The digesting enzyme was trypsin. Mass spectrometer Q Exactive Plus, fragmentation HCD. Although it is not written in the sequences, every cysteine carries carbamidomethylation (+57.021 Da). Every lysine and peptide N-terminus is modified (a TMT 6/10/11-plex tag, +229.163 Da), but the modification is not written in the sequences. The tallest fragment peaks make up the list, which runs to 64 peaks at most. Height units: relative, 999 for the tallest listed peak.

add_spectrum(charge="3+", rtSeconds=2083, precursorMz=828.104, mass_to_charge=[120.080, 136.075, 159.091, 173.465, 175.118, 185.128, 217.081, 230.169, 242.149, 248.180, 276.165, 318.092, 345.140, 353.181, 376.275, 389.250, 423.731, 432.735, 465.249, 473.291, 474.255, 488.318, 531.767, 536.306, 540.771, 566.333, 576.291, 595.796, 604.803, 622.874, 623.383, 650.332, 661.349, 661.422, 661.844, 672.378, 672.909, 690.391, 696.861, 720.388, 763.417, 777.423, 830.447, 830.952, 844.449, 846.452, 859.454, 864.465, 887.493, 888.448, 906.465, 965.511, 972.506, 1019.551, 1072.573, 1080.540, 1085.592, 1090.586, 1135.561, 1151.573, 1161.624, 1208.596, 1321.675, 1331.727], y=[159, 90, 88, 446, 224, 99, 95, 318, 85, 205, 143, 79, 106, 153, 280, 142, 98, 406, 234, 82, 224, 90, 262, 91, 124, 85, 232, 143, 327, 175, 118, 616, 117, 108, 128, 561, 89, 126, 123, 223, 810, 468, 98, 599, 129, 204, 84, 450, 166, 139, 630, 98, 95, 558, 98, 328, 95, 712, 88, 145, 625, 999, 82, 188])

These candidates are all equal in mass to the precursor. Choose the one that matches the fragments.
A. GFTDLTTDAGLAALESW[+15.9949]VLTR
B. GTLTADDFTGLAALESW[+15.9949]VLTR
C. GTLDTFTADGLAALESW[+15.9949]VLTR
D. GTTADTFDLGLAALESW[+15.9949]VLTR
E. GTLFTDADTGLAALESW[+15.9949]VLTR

(A)
The number of matched b and y ions is 19 for A, 14 for B, 16 for C, 14 for D and 15 for E.

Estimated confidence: strong, 90%
Annotation:
- b10, 1208.596
- b5, 763.417
- y9, 1090.586
- y7, 906.465
- y10, 1161.624
- b4, 650.332
- y5-H2O, 672.378
- y8, 1019.551
- y6, 777.423
- b6, 864.465
- b8, 1080.540
- tag ion, 230.169
- y1, 175.118
- b6-H2O, 846.452
- y12, 1331.727
- imm(F), 120.080
- b9, 1151.573
- y2, 276.165
- y3, 389.250
- y7-H2O, 888.448
- y5, 690.391
- int(TDAG), 345.140
- int(LA), 185.128
- y9-H2O, 1072.573
- b7, 965.511
- int(TD), 217.081
- y4, 488.318
- imm(W), 159.091
- int(AGL), 242.149
- b11, 1321.675